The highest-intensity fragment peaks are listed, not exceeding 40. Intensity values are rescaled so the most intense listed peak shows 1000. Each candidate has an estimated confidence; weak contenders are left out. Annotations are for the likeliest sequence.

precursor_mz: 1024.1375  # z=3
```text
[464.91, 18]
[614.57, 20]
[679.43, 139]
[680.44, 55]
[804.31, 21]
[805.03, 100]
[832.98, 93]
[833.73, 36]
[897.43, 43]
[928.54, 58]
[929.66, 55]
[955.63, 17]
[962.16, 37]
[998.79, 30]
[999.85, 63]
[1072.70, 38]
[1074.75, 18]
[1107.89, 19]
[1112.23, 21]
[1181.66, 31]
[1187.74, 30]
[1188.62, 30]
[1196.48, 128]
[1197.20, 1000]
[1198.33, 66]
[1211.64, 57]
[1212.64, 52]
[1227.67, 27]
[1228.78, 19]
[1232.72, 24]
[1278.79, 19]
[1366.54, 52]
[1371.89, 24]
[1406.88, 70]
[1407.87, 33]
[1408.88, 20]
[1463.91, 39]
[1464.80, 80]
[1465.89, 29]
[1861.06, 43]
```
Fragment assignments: 679.43: b8; 1196.48: y25^2; 832.98: y18^2; 1406.88: b15; 680.44: b8 13C; 1463.91: b16; 1407.87: b15 13C; 1187.74: y25-H2O^2; 1227.67: y13; 1371.89: b30^2; 1228.78: y13 13C; 1278.79: b14; 1074.75: b12
Hits:
1. GLP(ox)GPP(ox)GAP(ox)GPQGFQGPPGEP(ox)GEP(ox)GGSGPMGPR (confidence 0.30)
2. something else (confidence 0.70)
Precursor neutral mass: 3069.391 Da

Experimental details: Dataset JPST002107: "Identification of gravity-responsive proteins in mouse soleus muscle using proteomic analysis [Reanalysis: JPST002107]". The analysed material came from Mus musculus. Conditions of this sample: strain: C57BL/6J; material: soleus muscle; treatment: hypergravity. Proteins were subjected to digestion with trypsin. The mass spectrometer was LTQ Orbitrap Elite. Expect fragment mass errors of up to 0.5 m/z.